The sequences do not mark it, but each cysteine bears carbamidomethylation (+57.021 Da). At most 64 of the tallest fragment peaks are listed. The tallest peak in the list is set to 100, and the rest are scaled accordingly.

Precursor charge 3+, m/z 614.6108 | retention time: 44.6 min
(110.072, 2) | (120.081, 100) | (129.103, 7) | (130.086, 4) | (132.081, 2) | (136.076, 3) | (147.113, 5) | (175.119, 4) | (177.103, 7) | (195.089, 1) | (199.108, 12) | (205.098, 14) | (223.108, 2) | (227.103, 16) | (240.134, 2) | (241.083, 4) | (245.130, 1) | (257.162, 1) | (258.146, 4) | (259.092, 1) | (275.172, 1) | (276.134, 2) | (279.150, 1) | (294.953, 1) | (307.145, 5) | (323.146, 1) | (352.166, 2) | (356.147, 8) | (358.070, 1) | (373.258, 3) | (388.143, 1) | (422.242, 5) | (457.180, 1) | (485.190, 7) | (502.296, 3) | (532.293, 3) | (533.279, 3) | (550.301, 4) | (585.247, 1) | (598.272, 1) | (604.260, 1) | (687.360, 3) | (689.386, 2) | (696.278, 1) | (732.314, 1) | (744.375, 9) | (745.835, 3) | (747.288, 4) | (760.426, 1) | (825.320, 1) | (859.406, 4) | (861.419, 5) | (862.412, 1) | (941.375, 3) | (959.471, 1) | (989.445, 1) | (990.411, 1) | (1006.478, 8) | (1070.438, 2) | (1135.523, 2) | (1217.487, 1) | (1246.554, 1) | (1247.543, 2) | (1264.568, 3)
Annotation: 110.07 imm. H | 120.08 imm. F | 129.10 y1-18 | 130.09 y1-17 | 147.11 y1 | 177.10 a2 | 195.09 internal GH | 199.11 internal PE-28 | 205.10 b2 | 227.10 internal PE | 241.08 internal EE-18 | 245.13 internal FP | 257.16 y2-18 | 258.15 y2-17 | 259.09 internal EE | 275.17 y2 | 276.13 internal QF | 323.15 internal GHQ | 352.17 b3 | 356.15 internal PEE | 422.24 y3 | 485.19 internal PEEE | 532.29 y4-18 | 533.28 y4-17 | 550.30 y4 | 687.36 y5 | 744.38 y6 | 745.84 y12^2 | 747.29 internal PEEEFD | 859.41 y7 | 989.45 y8-17 | 1006.48 y8 | 1135.52 y9 | 1246.55 y10-18 | 1247.54 y10-17 | 1264.57 y10
Proposed peptide: FGFPEEEFDGHQFQK (very strong)
PTMs: none
Precursor error: +2.7 ppm
From protein: Interferon alpha-4 (IFNA4, P05014)
Location: 59-73
Precursor neutral mass: 1840.811 Da
Order taken from the database: F1-G2, P4-E5

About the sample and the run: Sample species: Homo sapiens. Fragmented by HCD.